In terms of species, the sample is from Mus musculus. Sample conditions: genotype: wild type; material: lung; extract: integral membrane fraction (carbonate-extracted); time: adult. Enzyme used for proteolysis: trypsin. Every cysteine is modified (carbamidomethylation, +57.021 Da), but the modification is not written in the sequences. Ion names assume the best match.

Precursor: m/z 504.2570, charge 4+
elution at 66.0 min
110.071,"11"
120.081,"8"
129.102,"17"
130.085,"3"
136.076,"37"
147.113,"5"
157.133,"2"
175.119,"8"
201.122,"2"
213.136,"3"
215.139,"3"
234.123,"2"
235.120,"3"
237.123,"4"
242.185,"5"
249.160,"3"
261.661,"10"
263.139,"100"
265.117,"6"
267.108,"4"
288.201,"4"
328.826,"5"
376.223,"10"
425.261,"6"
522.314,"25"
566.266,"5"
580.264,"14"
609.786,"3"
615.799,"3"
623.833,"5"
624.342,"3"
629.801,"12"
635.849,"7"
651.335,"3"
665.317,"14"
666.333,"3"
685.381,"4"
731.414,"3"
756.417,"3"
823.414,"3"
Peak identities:
* 175.12 = y1
* 288.20 = y2
* 425.26 = y3
* 213.14 = y3²⁺
* 522.31 = y4
* 261.66 = y4²⁺
* 685.38 = y5
* 756.42 = y6
* 267.11 = b2
* 580.26 = b9²⁺
* 629.80 = b10²⁺
* 665.32 = b11²⁺
* 235.12 = internal PH
* 110.07 = imm H
* 120.08 = imm F
* 136.08 = imm Y
Possible peptides:
1. HEEHERPPFVAYPHLR: almost certain, 99%
Modified residues: none | Calculated mass: 2012.9969 Da | Explained intensity: 45% | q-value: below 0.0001 | Taxon: Mus musculus | Residues the ladder does not order: H1-E2, E3-F9